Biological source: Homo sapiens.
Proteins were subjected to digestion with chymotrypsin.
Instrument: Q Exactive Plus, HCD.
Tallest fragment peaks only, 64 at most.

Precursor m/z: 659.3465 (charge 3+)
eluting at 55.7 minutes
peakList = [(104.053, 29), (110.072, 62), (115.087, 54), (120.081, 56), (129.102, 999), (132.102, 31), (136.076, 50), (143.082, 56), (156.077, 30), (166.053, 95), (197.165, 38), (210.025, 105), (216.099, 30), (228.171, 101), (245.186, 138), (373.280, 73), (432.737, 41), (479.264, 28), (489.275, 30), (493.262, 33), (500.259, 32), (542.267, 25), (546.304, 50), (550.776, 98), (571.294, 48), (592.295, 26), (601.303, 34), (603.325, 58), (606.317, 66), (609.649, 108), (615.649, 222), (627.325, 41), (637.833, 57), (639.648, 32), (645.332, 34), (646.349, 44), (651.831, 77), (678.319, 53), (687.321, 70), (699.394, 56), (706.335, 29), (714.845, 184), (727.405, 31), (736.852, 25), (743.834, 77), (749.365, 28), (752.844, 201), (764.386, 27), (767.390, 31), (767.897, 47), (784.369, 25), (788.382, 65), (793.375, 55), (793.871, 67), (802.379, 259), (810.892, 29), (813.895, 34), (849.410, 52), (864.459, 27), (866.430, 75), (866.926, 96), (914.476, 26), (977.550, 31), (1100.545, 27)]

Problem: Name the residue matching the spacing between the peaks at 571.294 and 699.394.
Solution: Gap: 128.100 | Match: lysine (K) | Residue mass: 128.095

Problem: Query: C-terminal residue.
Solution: Leucine or isoleucine [L/I].

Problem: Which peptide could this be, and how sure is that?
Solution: AANSRAKTNADTDGMVKIL (very high)

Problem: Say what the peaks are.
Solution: 802.379: b(16)++, 752.844: b(15)++, 245.186: y(2), 550.776: b(11)++, 866.926: b(17)++ isotope, 743.834: b(15)-H2O++, 866.430: b(17)++, 373.280: y(3), 687.321: b(14)++, 793.871: b(16)-NH3++, 143.082: b(2), 699.394: b(7), 793.375: b(16)-H2O++, 115.087: a(2), 678.319: b(14)-H2O++, 571.294: b(6), 601.303: b(12)++, 493.262: b(10)++, 500.259: b(5), 132.102: y(1), 104.053: immonium M, 1100.545: b(11), 914.476: b(9), 592.295: b(12)-H2O++, 542.267: b(11)-NH3++